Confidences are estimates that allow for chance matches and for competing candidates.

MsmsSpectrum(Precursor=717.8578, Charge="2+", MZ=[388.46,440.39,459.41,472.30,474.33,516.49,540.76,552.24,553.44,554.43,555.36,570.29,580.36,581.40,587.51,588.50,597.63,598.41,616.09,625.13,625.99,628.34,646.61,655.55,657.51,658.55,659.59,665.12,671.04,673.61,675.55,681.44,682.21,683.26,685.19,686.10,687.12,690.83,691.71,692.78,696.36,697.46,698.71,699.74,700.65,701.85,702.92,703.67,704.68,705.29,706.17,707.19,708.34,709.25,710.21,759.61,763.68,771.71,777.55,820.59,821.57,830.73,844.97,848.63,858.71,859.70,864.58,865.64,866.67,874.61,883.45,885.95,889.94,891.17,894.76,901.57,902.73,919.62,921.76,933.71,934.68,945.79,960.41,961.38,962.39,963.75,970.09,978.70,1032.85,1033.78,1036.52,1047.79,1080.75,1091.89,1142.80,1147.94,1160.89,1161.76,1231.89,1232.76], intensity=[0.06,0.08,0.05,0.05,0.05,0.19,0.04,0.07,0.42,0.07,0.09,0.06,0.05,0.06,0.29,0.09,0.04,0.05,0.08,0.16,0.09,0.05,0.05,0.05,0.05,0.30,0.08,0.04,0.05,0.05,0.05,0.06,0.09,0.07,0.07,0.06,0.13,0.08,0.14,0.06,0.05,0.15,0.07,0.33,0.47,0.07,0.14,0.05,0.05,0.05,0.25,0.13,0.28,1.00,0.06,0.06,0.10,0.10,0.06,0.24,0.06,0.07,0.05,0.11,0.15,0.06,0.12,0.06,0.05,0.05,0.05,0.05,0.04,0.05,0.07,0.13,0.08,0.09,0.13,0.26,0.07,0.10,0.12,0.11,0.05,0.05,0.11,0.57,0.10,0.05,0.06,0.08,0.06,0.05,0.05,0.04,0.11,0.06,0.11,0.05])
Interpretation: GETDSSSLAAGALAGK
Probability correct: 99%
Theoretical neutral mass: 1433.6998 Da | Precursor mass error: +0.9 ppm | Share of listed intensity explained: 30% | Bond coverage: 10 of 15 | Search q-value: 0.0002 | From protein: Uncharacterized protein (SELMODRAFT_442807, D8RWB4) | Residues whose order the peaks leave open: G1-E2, T3-D4, L13-K16
Identified fragments: 388.46: y4 | 459.41: y5 +A | 516.49: y6 +G | 587.51: y7 +A | 658.55: y8 +A | 771.71: y9 +L | 858.71: y10 +S | 945.79: y11 +S | 1032.85: y12 +S | 625.13: y14++ +TD | 777.55: b8 | 848.63: b9 +A | 919.62: b10 +A | 472.30: b5-H2O | 901.57: b10-H2O | 709.25: prec-H2O++ | 588.50: y7 13C | 659.59: y8 13C | 859.70: y10 13C | 902.73: b10-H2O 13C | 1033.78: y12 13C

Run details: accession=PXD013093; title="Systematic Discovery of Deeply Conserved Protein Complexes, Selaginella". The sample analysed here came from Selaginella moellendorffii. Sample details: run type: fraction series; material: green tissue; extract: native protein extract, size exclusion chromatography; fraction: SEC fraction 23. The protein sample was treated with trypsin for digestion. For these measurements the instrument was Orbitrap Fusion Lumos. Fragment tolerance: 0.5 m/z.